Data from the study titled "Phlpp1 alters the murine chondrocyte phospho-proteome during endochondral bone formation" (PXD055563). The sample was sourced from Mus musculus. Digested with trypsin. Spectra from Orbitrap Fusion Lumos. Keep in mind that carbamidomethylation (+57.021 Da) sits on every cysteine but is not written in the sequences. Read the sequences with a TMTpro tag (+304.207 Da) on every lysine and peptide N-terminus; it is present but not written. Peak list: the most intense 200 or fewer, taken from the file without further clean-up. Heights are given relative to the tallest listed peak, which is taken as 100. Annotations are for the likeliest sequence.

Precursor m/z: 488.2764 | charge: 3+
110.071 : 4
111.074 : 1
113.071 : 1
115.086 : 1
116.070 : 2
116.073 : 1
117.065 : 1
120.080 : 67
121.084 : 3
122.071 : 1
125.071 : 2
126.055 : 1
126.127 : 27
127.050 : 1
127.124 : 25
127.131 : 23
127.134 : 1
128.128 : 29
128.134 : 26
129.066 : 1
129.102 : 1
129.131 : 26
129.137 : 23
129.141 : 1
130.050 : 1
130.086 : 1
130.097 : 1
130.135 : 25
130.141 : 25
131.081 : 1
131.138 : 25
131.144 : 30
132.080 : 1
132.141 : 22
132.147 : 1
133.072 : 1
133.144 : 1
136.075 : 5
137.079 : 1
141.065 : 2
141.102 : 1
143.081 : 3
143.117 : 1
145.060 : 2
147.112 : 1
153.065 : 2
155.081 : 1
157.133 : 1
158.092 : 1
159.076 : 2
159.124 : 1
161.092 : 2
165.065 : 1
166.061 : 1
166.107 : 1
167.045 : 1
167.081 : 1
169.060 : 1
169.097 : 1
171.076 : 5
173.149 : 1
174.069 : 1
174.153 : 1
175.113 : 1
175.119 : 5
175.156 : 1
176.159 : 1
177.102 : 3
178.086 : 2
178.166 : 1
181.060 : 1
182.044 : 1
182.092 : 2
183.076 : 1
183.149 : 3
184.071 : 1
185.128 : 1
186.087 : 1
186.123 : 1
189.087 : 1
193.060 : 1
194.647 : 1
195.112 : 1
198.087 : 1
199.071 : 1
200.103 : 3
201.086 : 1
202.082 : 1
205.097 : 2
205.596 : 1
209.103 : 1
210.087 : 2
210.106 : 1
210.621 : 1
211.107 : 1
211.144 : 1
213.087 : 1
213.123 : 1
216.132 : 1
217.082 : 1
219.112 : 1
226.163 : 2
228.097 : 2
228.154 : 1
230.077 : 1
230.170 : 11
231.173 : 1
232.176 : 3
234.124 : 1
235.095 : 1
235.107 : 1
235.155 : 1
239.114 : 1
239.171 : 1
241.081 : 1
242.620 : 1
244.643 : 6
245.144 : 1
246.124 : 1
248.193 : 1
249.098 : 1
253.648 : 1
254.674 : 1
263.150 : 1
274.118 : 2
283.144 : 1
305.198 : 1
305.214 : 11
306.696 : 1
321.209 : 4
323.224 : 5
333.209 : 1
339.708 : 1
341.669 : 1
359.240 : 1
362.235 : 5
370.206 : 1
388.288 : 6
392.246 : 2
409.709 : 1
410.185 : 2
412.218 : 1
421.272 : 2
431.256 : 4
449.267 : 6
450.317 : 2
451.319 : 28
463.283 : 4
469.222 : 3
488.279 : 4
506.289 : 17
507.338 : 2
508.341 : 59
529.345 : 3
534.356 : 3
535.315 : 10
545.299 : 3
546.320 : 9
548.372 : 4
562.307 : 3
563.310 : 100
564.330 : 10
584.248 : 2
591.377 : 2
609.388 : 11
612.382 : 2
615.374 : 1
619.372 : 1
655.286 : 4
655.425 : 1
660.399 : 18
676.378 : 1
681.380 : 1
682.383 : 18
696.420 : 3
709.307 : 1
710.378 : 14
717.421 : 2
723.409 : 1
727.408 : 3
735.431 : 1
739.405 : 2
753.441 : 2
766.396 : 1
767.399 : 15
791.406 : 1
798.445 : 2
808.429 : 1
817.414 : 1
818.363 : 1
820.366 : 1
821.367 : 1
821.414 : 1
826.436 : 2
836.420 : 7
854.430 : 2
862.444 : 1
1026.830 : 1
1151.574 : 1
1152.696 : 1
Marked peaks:
117.065: int(SG-CO)
120.080: immonium F
121.084: immonium F 13C
126.127: reporter
127.050: int(SG-H2O)
127.124: reporter
127.131: reporter
127.134: reporter
128.128: reporter
128.134: reporter
129.131: reporter
129.137: reporter
129.141: reporter
130.135: reporter
130.141: reporter
131.081: int(TG-CO)
131.138: reporter
131.144: reporter
132.141: reporter
132.147: reporter
133.144: reporter
141.065: int(TG-H2O)
145.060: int(SG)
159.076: int(TG)
161.092: int(ST-CO)
171.076: int(ST-H2O)
177.102: int(GF-CO)
184.071: int(SGG-H2O)
189.087: int(ST)
202.082: int(SGG)
205.097: int(GF)
226.163: y1++
254.674: y2++
305.198: y3++
305.214: whole tag
339.708: y4-H2O++
362.235: b1
421.272: a2
431.256: b2-H2O
449.267: b2
451.319: y1
488.279: p+++
506.289: b3
508.341: y2
535.315: a4
545.299: b4-H2O
563.310: b4
591.377: y3-H2O
609.388: y3
682.383: a5
696.420: y4
710.378: b5
735.431: y5-H2O
739.405: a6
753.441: y5
767.399: b6
826.436: a7
836.420: b7-H2O
854.430: b7
Candidate: GSGGFGSTGK
Estimated probability: 0.99
Runners-up: n/a
Modified residues: only the fixed ones
Formula: C51[13C]14H105N13[15N]4O20
Precursor mass error: +0.1 ppm
Explained intensity: 77%
Cleavages seen: 9 of 9
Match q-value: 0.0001
Source protein: Deoxyuridine 5'-triphosphate nucleotidohydrolase (Dut, Q9CQ43)
Position in protein: 152-161
Measured neutral mass: 1461.807 Da
Residues whose order the peaks leave open: none